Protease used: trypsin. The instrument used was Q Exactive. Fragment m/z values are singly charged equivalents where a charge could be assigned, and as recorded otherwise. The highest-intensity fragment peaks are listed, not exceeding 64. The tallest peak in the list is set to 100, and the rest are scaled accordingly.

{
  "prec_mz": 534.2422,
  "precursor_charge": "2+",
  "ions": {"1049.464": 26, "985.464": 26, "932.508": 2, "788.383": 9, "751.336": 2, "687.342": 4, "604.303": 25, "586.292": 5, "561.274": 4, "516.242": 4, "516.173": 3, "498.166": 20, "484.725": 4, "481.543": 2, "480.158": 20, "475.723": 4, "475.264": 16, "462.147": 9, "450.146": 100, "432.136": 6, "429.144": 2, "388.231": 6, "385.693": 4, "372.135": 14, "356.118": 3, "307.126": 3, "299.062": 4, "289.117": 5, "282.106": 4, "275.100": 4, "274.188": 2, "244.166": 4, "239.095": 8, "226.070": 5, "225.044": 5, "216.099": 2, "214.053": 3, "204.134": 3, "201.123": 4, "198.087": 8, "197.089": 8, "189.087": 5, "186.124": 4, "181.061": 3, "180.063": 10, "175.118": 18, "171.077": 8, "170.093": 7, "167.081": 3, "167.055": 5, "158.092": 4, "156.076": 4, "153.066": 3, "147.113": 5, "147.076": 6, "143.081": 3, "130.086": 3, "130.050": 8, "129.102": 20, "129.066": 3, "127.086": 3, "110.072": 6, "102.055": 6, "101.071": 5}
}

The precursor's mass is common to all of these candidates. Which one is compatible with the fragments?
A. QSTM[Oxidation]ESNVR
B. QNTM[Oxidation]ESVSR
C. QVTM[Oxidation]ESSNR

A; QSTM[Oxidation]ESNVR.

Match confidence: 99%
Fragment ions:
- y_1, 175.12
- y_2, 274.19
- y_3, 388.23
- y_4, 475.26
- y_5, 604.30
- y_6, 751.34
- b_2, 216.10
- y_1-NH3, 158.09
- y_5-H2O, 586.29
- y_6-CH4SO, 687.34
- b_2-H2O, 198.09
- a_1, 101.07
- E immonium, 102.06